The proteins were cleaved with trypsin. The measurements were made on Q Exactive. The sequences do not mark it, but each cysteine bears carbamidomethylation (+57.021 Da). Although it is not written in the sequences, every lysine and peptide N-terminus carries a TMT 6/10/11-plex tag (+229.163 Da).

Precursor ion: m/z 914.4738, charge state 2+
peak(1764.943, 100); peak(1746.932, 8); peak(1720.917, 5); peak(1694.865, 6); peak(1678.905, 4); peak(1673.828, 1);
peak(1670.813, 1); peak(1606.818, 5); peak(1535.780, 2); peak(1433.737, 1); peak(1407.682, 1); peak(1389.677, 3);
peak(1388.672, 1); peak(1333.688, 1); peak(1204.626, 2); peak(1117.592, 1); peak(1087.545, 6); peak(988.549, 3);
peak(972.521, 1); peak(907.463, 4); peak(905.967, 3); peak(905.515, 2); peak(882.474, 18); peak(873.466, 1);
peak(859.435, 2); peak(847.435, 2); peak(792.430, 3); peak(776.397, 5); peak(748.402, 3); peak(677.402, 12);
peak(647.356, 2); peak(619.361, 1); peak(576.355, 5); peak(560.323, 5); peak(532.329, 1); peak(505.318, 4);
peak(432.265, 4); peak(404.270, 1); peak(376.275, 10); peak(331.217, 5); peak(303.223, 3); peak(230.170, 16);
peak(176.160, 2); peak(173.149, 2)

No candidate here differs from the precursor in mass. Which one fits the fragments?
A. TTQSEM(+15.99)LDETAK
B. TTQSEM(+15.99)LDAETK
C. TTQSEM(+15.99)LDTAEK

Selected: C, TTQSEM(+15.99)LDTAEK. Ion types: b and y; matched: 9 for A, 9 for B and 11 for C.

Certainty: 99%
Fragment assignments:
ion	m/z
tag ion	230.170
a1	303.223
b1	331.217
y1	376.275
a2	404.270
b2	432.265
y2	505.318
a3	532.329
b3	560.323
y3	576.355
a4	619.361
b4	647.356
y4	677.402
a5	748.402
b5	776.397
y5	792.430
b6-CH4SO	859.435
prec-CH4SO(2+)	882.474
y6	905.515
prec-NH3(2+)	905.967
b7-CH4SO	972.521
y7-CH4SO	988.549
b8-CH4SO	1087.545
y8-CH4SO	1117.592
y9-CH4SO	1204.626
b11-CH4SO	1388.672
y11-CH4SO	1433.737